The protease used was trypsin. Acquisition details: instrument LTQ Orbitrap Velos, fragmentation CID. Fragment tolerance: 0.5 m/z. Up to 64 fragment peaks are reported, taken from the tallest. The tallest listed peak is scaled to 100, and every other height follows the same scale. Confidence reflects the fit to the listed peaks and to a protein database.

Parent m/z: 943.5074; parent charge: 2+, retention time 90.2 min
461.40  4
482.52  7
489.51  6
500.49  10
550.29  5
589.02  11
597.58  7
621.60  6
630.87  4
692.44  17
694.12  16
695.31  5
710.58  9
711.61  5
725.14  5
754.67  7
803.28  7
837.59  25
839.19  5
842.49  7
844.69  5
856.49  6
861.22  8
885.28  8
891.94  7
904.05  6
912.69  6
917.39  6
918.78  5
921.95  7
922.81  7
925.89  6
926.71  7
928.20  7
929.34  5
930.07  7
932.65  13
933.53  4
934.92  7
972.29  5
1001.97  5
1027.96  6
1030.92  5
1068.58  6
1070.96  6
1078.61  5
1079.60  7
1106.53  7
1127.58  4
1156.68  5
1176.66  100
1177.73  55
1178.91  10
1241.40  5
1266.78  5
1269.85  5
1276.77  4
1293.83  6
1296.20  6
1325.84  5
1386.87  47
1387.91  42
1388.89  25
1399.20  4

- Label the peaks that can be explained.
  y_10+ (1176.66), y_10+ iso1 (1177.73), y_12+ (1386.87), y_12+ iso1 (1387.91), y_15++ (837.59), b_7-H2O+ (692.44), y_12++ (694.12), y_8+ (932.65), y_10++ (589.02), b_5+ (500.49), b_7+ (710.58), a_9+ (926.71), b_5-H2O+ (482.52), b_6+ (597.58), y_9+ (1079.60), y_4+ (489.51), b_7+ iso1 (711.61), b_12+ (1269.85), b_11+ (1156.68), y_8+ iso1 (933.53)

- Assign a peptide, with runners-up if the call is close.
  VLASEPIPFSDLQQVSR
Reliability: 0.99

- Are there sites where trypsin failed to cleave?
  None were missed.

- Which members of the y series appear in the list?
  y4, y8, y9, y10, y12 and y15.

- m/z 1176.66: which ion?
  Assignment for m/z 1176.66: y_10+, i.e. the last 10 residues (PFSDLQQVSR), charge 1+.